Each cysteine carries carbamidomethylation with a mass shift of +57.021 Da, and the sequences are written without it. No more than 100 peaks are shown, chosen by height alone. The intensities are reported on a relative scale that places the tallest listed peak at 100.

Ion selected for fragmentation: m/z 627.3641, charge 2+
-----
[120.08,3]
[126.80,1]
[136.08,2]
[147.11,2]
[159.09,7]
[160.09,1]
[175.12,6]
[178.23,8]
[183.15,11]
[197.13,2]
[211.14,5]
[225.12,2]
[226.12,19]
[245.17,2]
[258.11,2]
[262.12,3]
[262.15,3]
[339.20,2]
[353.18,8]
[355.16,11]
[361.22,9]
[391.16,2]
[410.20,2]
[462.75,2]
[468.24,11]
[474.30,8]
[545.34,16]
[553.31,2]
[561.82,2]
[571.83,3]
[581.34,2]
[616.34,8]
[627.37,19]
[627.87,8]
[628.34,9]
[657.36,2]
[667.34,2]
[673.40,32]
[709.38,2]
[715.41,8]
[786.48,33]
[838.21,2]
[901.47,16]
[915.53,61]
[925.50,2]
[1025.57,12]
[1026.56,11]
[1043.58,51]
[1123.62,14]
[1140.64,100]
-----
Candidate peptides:
1. LPQELQAIVSR (99%)
Elemental formula: C55H96N16O17 | Theoretical neutral mass: 1252.7139 Da | Share of listed intensity explained: 77% | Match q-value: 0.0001 | Organism: Trichoplusia ni | Measured neutral mass: 1252.714 Da | Order not fixed by the main ion series: none
Peak identities: y1 at 175.12 | a2 at 183.15 | b2 at 211.14 | int(PQ) at 226.12 | int(QE) at 258.11 | y2 at 262.15 | b3 at 339.20 | int(PQE) at 355.16 | y3 at 361.22 | b4 at 468.24 | y4 at 474.30 | y5 at 545.34 | y10-H2O++ at 561.82 | int(PQELQA) at 667.34 | y6 at 673.40 | y7 at 786.48 | y8 at 915.53 | y9-H2O at 1025.57 | y9-NH3 at 1026.56 | y9 at 1043.58 | y10-NH3 at 1123.62 | y10 at 1140.64

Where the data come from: Organisms in this study: Spodoptera frugiperda and Trichoplusia ni. The sample: strain: High Five; material: cells; extract: tryptic peptides, high pH reversed-phase prefractionated; method: MaxQuant Andromeda peak list, HCD FTMS. Digested with trypsin. Note that fragments of known charge are reported as if singly charged.